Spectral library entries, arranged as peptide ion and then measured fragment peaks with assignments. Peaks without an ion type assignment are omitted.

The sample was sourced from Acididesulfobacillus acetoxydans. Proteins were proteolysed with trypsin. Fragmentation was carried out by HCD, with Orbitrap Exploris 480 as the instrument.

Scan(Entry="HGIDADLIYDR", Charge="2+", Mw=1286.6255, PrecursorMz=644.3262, peaks=[(110.072,100,"H immonium"),(136.077,5,"Y immonium"),(167.094,4,"a2"),(175.120,37,"y1"),(195.089,44,"b2"),(290.162,10,"b3-H2O"),(308.174,13,"b3"),(423.201,10,"b4"),(436.186,5,"y3-NH3"),(453.212,6,"y3"),(494.240,4,"b5"),(566.293,4,"y4"),(609.263,10,"b6"),(635.319,22,"precursor-H2O^2"),(679.380,21,"y5"),(722.351,7,"b7"),(794.405,6,"y6"),(835.431,7,"b8"),(865.449,24,"y7"),(980.472,34,"y8"),(1093.558,31,"y9"),(1150.580,77,"y10")])
Match probability: 99%

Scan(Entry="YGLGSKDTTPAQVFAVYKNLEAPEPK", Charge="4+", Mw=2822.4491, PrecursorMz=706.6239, peaks=[(101.072,29,"Q immonium"),(120.081,29,"F immonium"),(129.103,52,"y1-H2O"),(136.077,100,"Y immonium"),(147.113,18,"y1"),(221.093,20,"b2"),(244.167,65,"y2"),(297.157,32,"int. PAQ"),(470.264,29,"y4"),(541.304,20,"y5"),(610.311,14,"b12^2"),(634.346,17,"y17^3"),(670.347,16,"y6"),(679.874,17,"y12^2"),(680.372,18,"y12^2 isotope"),(753.408,50,"y13^2"),(783.429,17,"y7"),(802.942,23,"y14^2"),(803.441,36,"y14^2 isotope"),(858.461,22,"y15-NH3^2"),(897.477,30,"y8"),(905.437,22,"b9-H2O"),(923.452,47,"b9"),(951.012,20,"y17^2"),(951.521,30,"y17^2 isotope"),(1025.564,15,"y9"),(1188.634,25,"y10")])
Match probability: 99%